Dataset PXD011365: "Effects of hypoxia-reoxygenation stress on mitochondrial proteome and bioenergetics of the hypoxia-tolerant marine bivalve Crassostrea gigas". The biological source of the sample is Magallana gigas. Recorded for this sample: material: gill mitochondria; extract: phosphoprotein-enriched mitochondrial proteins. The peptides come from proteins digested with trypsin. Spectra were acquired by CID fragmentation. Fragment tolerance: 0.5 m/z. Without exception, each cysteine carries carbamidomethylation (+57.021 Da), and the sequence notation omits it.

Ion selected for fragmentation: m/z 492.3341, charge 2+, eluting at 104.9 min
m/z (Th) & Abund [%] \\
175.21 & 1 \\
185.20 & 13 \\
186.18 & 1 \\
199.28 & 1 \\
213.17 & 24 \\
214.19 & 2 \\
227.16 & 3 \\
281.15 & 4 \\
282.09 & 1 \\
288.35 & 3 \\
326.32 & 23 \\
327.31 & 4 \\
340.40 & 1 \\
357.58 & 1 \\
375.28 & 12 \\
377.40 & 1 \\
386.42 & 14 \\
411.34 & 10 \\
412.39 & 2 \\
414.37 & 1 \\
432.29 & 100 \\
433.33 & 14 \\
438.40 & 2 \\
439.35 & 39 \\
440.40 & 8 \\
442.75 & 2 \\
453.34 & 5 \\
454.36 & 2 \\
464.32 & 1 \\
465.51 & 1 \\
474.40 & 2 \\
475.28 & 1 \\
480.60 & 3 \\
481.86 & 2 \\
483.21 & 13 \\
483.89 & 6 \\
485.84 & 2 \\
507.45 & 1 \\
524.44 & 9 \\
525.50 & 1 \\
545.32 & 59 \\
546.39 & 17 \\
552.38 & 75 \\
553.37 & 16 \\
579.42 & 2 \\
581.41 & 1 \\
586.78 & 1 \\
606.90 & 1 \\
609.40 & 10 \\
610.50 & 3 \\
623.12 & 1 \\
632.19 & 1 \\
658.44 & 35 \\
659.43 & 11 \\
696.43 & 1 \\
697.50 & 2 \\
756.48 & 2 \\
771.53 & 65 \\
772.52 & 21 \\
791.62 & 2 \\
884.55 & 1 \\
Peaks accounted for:
* 288.35 = y(2)
* 375.28 = y(3)
* 432.29 = y(4)
* 545.32 = y(5)
* 658.44 = y(6)
* 771.53 = y(7)
* 386.42 = y(7)++
* 213.17 = b(2)
* 326.32 = b(3)
* 439.35 = b(4)
* 552.38 = b(5)
* 609.40 = b(6)
* 185.20 = a(2)
* 411.34 = a(4)
* 524.44 = a(5)
* 483.21 = precursor-H2O++
* 433.33 = y(4) M+1
* 440.40 = b(4) M+1
* 546.39 = y(5) M+1
* 553.37 = b(5) M+1
* 610.50 = b(6) M+1
* 659.43 = y(6) M+1
* 772.52 = y(7) M+1
Possible peptides:
- VLLILGSIR [0.99]
PTMs: none
Formula: C46H86N12O11
Theoretical neutral mass: 982.6539 Da
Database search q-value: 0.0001
Observed mass: 982.654 Da
Residues the ladder does not order: V1-L2, I8-R9